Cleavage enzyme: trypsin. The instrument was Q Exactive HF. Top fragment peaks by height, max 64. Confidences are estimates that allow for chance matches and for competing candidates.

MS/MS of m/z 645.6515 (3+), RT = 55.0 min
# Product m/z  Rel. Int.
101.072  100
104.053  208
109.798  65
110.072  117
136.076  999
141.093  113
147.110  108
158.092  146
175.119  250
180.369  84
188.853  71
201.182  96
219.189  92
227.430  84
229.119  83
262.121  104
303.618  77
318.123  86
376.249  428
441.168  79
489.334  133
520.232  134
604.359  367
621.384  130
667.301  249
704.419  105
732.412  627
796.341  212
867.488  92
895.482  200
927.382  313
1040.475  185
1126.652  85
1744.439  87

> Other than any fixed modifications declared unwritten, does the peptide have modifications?
Yes, record an iTRAQ 8-plex tag on the N-terminus and carbamidomethylation on C12.

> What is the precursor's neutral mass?
Multiplying (m/z − 1.00728) by 3 gives a neutral mass of 1933.933 Da.

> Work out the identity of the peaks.
imm Q 101.072
imm M 104.053
imm Y 136.076
y1-NH3 158.092
y1 175.119
int LD 229.119
int FN 262.121
y2-NH3 318.123
b1 376.249
b2 489.334
y4 520.232
b3 604.359
y5 667.301
a4 704.419
b4 732.412
y6 796.341
a5 867.488
b5 895.482
y7 927.382
y8 1040.475

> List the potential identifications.
[iTRAQ8plex]-ALDQYLMEFNAC[Carbamidomethyl]R
How sure: 99%

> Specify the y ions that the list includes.
y1, y4, y5, y6, y7 and y8.

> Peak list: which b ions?
b1, b2, b3, b4 and b5.

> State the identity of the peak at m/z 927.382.
The ion y7 gives the peak at m/z 927.382; it corresponds to the last 7 residues (MEFNACR), charge 1+.

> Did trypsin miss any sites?
Count: 0.